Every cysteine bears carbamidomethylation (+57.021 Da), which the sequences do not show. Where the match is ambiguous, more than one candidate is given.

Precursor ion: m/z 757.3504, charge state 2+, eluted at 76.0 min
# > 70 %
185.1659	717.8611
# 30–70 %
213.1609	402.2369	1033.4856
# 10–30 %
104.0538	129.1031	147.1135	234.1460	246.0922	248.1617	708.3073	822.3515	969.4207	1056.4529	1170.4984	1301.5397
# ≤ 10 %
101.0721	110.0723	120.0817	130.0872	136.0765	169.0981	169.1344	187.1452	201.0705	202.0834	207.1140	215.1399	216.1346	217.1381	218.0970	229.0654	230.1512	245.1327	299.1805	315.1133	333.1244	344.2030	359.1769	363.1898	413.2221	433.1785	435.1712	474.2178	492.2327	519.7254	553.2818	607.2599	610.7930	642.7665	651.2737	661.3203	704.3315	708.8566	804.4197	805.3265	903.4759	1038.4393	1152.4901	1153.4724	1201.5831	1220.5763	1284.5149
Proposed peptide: VLMNSFNTDEDTK (high, 99%)
Modified residues: none
Theoretical neutral mass: 1512.6766 Da
Precursor mass error: +6.4 ppm
Backbone bonds with an ion: 11 of 12
Organism: Homo sapiens
Observed mass: 1512.686 Da
Peak assignments: 185.1659 -> a2; 213.1609 -> b2; 1170.4984 -> y10; 822.3515 -> y7; 1056.4529 -> y9; 969.4207 -> y8; 248.1617 -> y2; 104.0538 -> imm(M); 1301.5397 -> y11; 246.0922 -> internal-MN; 129.1031 -> y1-18; 708.3073 -> y6; 147.1135 -> y1; 607.2599 -> y5; 217.1381 -> internal-LM-28; 492.2327 -> y4; 363.1898 -> y3; 130.0872 -> y1-17; 333.1244 -> internal-MNS; 1153.4724 -> y10-17; 120.0817 -> imm(F); 1284.5149 -> y11-17; 245.1327 -> internal-LM; 202.0834 -> internal-NS; 218.0970 -> internal-MN-28; 315.1133 -> internal-MNS-18; 805.3265 -> y7-17; 344.2030 -> b3; 1038.4393 -> y9-18; 359.1769 -> internal-LMN; 474.2178 -> y4-18; 519.7254 -> y9-18^2; 1152.4901 -> y10-18; 230.1512 -> y2-18; 651.2737 -> y11^2

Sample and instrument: Species sampled: Homo sapiens. Sample details: method: Q Exactive, LC-MS/MS. Fragmented by HCD.